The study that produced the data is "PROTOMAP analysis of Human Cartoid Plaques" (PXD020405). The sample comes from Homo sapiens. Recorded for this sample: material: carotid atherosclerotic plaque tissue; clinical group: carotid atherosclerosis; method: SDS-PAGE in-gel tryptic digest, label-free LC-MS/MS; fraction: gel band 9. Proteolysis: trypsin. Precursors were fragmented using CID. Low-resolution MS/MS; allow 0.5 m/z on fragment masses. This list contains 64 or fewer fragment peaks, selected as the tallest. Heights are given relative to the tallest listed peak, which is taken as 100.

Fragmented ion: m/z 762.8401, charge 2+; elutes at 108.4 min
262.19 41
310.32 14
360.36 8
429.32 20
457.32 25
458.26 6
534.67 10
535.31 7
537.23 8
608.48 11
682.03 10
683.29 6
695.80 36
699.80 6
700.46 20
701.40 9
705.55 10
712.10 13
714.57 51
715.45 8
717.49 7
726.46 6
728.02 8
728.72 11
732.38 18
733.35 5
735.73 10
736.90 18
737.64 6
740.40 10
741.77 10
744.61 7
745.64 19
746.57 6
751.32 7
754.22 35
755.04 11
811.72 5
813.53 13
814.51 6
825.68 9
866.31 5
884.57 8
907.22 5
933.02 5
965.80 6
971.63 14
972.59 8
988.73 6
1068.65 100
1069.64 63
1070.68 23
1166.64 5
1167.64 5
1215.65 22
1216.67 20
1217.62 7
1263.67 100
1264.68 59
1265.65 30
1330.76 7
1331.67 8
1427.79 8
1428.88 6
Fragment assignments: 262.19 = y2 | 537.23 = y4 | 700.46 = y5 | 813.53 = y6 | 884.57 = y7 | 971.63 = y8 | 1068.65 = y9 | 1215.65 = y10 | 608.48 = y10²⁺ | 1330.76 = y11 | 1427.79 = y12 | 714.57 = y12²⁺ | 310.32 = b3 | 457.32 = b4 | 825.68 = b8 | 988.73 = b9 | 1263.67 = b11 | 360.36 = y3-NH3 | 683.29 = y5-NH3 | 705.55 = y12-H2O²⁺ | 429.32 = a4 | 754.22 = p-H2O²⁺ | 458.26 = b4 iso1 | 701.40 = y5 iso1 | 814.51 = y6 iso1 | 972.59 = y8 iso1 | 1069.64 = y9 iso1 | 1216.67 = y10 iso1 | 1264.68 = b11 iso1 | 1428.88 = y12 iso1
First choice: PPDFPSALYC[Carbamidomethyl]DSR, probability 99%
Mods: carbamidomethylation on C10 | Molecular formula: C67H97N17O22S | Error: -3.8 ppm | Intensity explained: 67% | Backbone bonds with an ion: 10 of 12 | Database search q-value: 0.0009 | Protein match: Prolargin (PRELP, P51888) | Position in protein: 80-92 | Observed mass: 1523.666 Da | Specificity: one end was not made by the enzyme | Order not shown by the fragments: C10-D11, S12-R13